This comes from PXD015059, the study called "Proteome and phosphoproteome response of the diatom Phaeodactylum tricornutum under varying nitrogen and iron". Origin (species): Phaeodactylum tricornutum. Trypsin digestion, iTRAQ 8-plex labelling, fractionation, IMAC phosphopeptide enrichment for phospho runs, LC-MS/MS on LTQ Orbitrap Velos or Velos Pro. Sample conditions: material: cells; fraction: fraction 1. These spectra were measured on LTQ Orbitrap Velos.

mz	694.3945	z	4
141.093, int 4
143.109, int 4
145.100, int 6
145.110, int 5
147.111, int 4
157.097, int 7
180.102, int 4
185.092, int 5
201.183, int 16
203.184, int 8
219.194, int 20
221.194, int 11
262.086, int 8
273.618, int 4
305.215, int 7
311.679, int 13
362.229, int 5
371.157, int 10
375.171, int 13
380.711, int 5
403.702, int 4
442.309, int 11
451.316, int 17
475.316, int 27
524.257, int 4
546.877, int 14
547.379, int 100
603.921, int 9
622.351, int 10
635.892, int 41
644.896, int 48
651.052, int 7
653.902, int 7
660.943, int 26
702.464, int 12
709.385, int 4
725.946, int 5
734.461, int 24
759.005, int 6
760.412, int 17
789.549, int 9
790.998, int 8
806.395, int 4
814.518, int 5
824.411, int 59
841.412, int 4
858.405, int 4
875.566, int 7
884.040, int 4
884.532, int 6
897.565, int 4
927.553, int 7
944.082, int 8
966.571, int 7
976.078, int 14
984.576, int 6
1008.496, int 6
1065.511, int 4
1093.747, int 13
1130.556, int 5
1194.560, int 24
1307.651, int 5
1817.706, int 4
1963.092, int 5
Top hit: (itraq8)-GLM(ox)SDPSGEIM(ox)NLPIK(itraq8)K(itraq8)
Estimated confidence: 0.99
Monoisotopic mass: 2773.5486 Da
Error: +0.1 ppm
Bonds covered: 15 of 16
Measured neutral mass: 2773.549 Da
Order taken from the database: P14-I15
Explained peaks: 451.32 [y1], 442.31 [y2^2+], 1093.75 [y4], 547.38 [y4^2+], 603.92 [y5^2+], 660.94 [y6^2+], 734.46 [y7^2+], 791.00 [y8^2+], 884.04 [y10^2+], 927.55 [y11^2+], 976.08 [y12^2+], 651.05 [y12^3+], 362.23 [b1], 475.32 [b2], 622.35 [b3], 709.39 [b4], 824.41 [b5], 1008.50 [b7], 1065.51 [b8], 1194.56 [b9], 1307.65 [b10], 702.46 [y7-CH4SO^2+], 725.95 [y7-NH3^2+], 759.01 [y8-CH4SO^2+], 944.08 [y12-CH4SO^2+], 760.41 [b5-CH4SO], 806.40 [b5-H2O], 1130.56 [b9-CH4SO], 157.10 [int(PS-CO)], 185.09 [int(PS)], 262.09 [int(M(ox)N)], 371.16 [int(PSGE)], 375.17 [int(IM(ox)N)], 305.22 [tag ion], 884.53 [y10^2+ iso1]